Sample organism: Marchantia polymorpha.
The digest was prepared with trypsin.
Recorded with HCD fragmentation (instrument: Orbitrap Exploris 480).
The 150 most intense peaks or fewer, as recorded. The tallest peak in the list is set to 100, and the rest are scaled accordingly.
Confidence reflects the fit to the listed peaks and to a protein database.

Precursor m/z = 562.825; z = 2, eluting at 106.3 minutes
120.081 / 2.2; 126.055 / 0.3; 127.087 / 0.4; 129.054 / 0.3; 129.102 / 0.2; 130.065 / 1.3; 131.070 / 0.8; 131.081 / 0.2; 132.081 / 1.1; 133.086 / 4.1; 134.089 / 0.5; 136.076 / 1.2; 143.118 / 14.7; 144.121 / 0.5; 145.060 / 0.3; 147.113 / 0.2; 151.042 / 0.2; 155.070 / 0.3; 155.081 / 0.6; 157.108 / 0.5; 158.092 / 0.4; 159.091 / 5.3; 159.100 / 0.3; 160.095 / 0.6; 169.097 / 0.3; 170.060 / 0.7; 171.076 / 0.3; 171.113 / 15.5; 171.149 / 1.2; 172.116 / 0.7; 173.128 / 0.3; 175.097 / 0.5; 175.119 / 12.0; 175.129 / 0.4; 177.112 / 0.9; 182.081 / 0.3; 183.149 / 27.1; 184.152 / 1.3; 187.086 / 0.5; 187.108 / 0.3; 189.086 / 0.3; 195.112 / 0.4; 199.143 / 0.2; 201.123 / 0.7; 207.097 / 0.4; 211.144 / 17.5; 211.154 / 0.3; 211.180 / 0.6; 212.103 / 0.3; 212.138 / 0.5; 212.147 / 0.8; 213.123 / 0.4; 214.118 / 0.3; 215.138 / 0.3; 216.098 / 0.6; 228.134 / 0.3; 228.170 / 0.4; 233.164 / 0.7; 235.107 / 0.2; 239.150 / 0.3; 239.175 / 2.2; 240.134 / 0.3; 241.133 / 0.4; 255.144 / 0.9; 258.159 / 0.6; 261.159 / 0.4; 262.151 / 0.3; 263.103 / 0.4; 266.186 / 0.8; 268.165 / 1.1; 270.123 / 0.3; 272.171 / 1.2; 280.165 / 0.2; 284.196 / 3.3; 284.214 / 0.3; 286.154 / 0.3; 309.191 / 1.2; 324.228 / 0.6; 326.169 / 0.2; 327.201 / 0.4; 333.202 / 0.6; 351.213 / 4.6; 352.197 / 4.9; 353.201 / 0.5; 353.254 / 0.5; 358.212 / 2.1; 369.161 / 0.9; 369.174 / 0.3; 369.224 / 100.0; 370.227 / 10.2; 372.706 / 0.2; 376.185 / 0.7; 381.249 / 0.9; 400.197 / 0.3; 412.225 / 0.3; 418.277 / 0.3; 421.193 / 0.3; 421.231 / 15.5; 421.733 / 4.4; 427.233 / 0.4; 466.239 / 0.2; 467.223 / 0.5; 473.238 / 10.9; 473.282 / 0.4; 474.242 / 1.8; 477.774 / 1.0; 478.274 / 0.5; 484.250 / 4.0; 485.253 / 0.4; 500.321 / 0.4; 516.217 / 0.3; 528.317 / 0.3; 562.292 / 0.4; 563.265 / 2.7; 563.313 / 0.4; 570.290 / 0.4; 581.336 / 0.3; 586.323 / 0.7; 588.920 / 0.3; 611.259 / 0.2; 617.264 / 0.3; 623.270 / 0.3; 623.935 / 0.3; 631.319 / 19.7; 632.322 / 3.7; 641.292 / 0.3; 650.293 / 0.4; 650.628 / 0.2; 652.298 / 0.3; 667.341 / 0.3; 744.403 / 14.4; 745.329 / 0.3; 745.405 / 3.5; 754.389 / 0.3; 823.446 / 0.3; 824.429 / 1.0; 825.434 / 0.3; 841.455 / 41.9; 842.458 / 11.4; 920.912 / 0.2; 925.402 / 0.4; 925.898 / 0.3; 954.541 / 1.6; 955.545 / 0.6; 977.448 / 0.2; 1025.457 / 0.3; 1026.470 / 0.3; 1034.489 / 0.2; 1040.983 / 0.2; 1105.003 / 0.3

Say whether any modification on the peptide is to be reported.
Modifications to report: none.

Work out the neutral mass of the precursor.
First m/z − 1.00728, then × 2: 1123.635 Da.

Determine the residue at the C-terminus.
Arginine (R).

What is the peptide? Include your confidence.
{"GLLPLFDPPR": "99%"}

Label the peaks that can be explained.
mz,ion
369.224,y3
841.455,y7
183.149,internal LP-CO
631.319,y5
211.144,internal LP
171.113,b2
421.231,y7++
143.118,a2
744.403,y6
175.119,y1
842.458,y7 isotope
473.238,internal PLFD
370.227,y3 isotope
352.197,y3-NH3
351.213,y3-H2O
421.733,y7++ isotope
484.250,y4
632.322,y5 isotope
745.405,y6 isotope
284.196,b3
120.081,immonium F
358.212,internal PLF
474.242,internal PLFD isotope
954.541,y8
184.152,internal LP-CO isotope
272.171,y2
824.429,y7-NH3
477.774,y8++
381.249,b4
255.144,y2-NH3
266.186,b3-H2O
376.185,internal LFD
233.164,internal LF-CO
172.116,b2 isotope
324.228,internal LLP
955.545,y8 isotope
478.274,y8++ isotope
467.223,y4-NH3
353.201,y3-NH3 isotope
353.254,a4
157.108,y1-H2O
144.121,a2 isotope
158.092,y1-NH3
570.290,internal PLFDP
485.253,y4 isotope
263.103,internal FD
261.159,internal LF
195.112,internal PP
825.434,y7-NH3 isotope
823.446,y7-H2O
667.341,internal PLFDPP
412.225,y7-H2O++
235.107,internal FD-CO
466.239,y4-H2O
372.706,y6++

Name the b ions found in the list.
b2, b3 and b4.